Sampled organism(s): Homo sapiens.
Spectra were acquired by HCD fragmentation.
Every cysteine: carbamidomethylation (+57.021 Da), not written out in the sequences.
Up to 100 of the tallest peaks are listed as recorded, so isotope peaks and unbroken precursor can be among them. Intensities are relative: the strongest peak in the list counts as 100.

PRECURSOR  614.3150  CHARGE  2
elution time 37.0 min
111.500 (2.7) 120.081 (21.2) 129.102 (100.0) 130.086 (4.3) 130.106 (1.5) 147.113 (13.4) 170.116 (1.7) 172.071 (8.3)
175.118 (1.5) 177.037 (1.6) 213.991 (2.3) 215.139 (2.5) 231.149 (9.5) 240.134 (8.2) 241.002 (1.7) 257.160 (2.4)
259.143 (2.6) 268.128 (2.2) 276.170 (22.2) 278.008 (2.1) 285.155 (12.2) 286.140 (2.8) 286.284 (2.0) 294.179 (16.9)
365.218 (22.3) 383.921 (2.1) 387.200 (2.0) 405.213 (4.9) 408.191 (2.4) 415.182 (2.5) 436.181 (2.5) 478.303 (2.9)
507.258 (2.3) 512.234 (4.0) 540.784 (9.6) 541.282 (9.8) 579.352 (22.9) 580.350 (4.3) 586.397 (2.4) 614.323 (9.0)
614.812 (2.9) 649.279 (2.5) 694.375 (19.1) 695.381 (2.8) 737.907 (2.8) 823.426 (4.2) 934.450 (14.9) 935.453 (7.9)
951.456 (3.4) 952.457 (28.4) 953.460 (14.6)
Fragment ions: 147.113 is y1 +K; 294.179 is y2 +F; 365.218 is y3 +A; 478.303 is y4 +I; 579.352 is y5 +T; 694.375 is y6 +N(deam); 823.426 is y7 +E; 952.457 is y8 +E; 540.784 is y9++ +K; 276.170 is b2 +FK; 405.213 is b3 +E; 649.279 is b5 +EN(deam); 934.450 is b8 +TIA; 129.102 is y1-H2O; 130.086 is y1-NH3; 259.143 is b2-NH3; 387.200 is b3-H2O; 215.139 is internal-TI; 120.081 is immonium F; 130.106 is y1-H2O iso1; 541.282 is y9++ iso1; 580.350 is y5 iso1; 695.381 is y6 iso1; 935.453 is b8 iso1; 953.460 is y8 iso1
Suggested sequence: FKEEN(deam)TIAFK [0.99]
Elemental formula: C57H86N12O18
Error: -2.3 ppm
Matched intensity: 79%
Bond coverage: 9 of 9
Source protein: Mucolipin-3 (MCOLN3, Q8TDD5)
Protein positions: 90-99
Organism: Homo sapiens
Measured neutral mass: 1226.615 Da
Order not fixed by the main ion series: none